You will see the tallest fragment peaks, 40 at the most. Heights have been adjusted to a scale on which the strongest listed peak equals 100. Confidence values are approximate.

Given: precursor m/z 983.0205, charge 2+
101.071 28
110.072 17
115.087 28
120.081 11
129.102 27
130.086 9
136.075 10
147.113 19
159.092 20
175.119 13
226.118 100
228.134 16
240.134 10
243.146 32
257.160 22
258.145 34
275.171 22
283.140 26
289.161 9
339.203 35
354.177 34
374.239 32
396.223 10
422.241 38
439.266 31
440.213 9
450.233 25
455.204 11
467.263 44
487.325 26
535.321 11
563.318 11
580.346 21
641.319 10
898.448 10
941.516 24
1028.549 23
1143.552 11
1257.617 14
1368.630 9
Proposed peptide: AGPQLLQNDSPNGWIVQK
Estimated probability: 90%
Mods: none; Elemental formula: C87H137N25O27; Precursor error: +7.6 ppm; Bonds covered: 11 of 17; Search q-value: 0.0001; From protein: Aspartokinase (NCU04118, Q1K7N1); Residues: 2-19
What each peak is: a2 = 101.071, y1-H2O = 129.102, y1-NH3 = 130.086, y1 = 147.113, imm(W) = 159.092, b3 = 226.118, int VQ = 228.134, y2-H2O = 257.160, y2-NH3 = 258.145, y2 = 275.171, int GPQ = 283.140, int PQL = 339.203, b4 = 354.177, y3 = 374.239, int GPQL = 396.223, a5 = 439.266, b5-NH3 = 450.233, int PNGW = 455.204, b5 = 467.263, y4 = 487.325, b6-NH3 = 563.318, b6 = 580.346, y8 = 941.516, y9 = 1028.549, y11 = 1257.617, y12-NH3 = 1368.630

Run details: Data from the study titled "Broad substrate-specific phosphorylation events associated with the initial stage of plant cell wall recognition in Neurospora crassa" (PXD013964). The sample was obtained from Neurospora crassa. Proteolysis: trypsin. MS used: Q Exactive.